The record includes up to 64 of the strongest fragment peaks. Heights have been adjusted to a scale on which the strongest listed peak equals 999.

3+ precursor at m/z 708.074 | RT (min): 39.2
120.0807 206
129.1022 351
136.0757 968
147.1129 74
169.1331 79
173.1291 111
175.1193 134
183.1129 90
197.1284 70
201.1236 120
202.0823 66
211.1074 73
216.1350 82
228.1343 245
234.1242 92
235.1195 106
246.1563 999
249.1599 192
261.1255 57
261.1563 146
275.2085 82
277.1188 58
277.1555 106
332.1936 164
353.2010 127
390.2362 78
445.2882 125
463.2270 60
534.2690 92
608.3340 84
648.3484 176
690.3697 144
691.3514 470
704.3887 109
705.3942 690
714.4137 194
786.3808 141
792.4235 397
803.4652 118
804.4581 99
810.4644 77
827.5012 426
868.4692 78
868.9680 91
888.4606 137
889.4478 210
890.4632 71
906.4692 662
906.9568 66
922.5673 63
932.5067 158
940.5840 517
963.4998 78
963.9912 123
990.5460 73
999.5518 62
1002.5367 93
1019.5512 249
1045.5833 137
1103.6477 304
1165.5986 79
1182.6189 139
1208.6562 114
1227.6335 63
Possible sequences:
- SKLVNTALLYLNSPYLAGGK | 0.90
Formula: C98H160N24O28
Calculated mass: 2121.1834 Da
Explained intensity: 58%
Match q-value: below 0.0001
Taxon: Cellulophaga lytica
Peak annotations:
| m/z | ion |
|---|---|
| 147.1129 | y1+ |
| 261.1563 | y3+ |
| 332.1936 | y4+ |
| 705.3942 | y7+ |
| 353.2010 | y7++ |
| 792.4235 | y8+ |
| 906.4692 | y9+ |
| 1019.5512 | y10+ |
| 1182.6189 | y11+ |
| 648.3484 | y12++ |
| 216.1350 | b2+ |
| 714.4137 | b7+ |
| 827.5012 | b8+ |
| 940.5840 | b9+ |
| 1103.6477 | b10+ |
| 129.1022 | y1-H2O+ |
| 888.4606 | y9-H2O+ |
| 889.4478 | y9-NH3+ |
| 1165.5986 | y11-NH3+ |
| 922.5673 | b9-H2O+ |
| 202.0823 | int(NS) |
| 228.1343 | int(LN) |
| 249.1599 | int(LY-CO) |
| 261.1255 | int(PY) |
| 277.1555 | int(LY) |
| 390.2362 | int(LLY) |
| 136.0757 | imm. Y |

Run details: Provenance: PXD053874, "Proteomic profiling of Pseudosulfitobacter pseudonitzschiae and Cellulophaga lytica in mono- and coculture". Species listed for the study: Cellulophaga lytica and Pseudosulfitobacter pseudonitzschiae. Sample details: material: cells from agar colonies; medium: RMAR agar (1.2% agar). Proteins were digested with trypsin. Instrument = Orbitrap Exploris 480; fragmentation = HCD.